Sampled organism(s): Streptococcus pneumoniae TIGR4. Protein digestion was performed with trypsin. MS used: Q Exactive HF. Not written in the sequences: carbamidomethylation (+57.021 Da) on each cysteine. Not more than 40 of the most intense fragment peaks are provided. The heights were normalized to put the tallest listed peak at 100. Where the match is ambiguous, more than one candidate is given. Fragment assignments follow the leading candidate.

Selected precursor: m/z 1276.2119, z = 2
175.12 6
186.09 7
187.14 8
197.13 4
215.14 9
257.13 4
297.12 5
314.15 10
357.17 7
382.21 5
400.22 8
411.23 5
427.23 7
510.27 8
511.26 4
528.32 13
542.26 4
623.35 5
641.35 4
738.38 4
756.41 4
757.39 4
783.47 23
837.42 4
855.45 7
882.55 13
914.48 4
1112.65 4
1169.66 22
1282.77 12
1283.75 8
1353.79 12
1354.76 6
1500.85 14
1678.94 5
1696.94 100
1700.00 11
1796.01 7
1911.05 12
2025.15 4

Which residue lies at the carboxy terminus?
Arginine, R.

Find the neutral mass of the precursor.
Multiplying (m/z − 1.00728) by 2 gives a neutral mass of 2550.409 Da.

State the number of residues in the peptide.
It contains 24 residues.

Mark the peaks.
175.12 is y1; 186.09 is GQ internal; 187.14 is a2; 197.13 is b2-H2O; 215.14 is b2; 257.13 is QQ internal; 314.15 is GQQ internal; 382.21 is b4-H2O; 400.22 is b4; 411.23 is DVPV internal; 427.23 is LGQQ internal; 510.27 is b5-H2O; 511.26 is b5-NH3; 623.35 is b6-H2O; 738.38 is b7-H2O; 783.47 is y7; 855.45 is b8; 882.55 is y8; 1112.65 is y10; 1169.66 is y11; 1353.79 is y13; 1500.85 is y14; 1678.94 is y16-H2O; 1696.94 is y16; 1796.01 is y17; 1911.05 is y18

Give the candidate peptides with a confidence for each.
TLGQQIDVPVFALGTEVPAVEIVR, very strong, 99%

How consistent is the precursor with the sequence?
m/z (calc) = 1276.2101; error = +1.4 ppm.

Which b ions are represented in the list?
b2, b4 and b8.

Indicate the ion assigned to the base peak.
Peak m/z 1696.94 -> y16: the last 16 residues (PVFALGTEVPAVEIVR), charge 1+.

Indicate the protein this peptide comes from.
Signal recognition particle protein (ffh, A0A0H2UQC2), residues 151 to 174.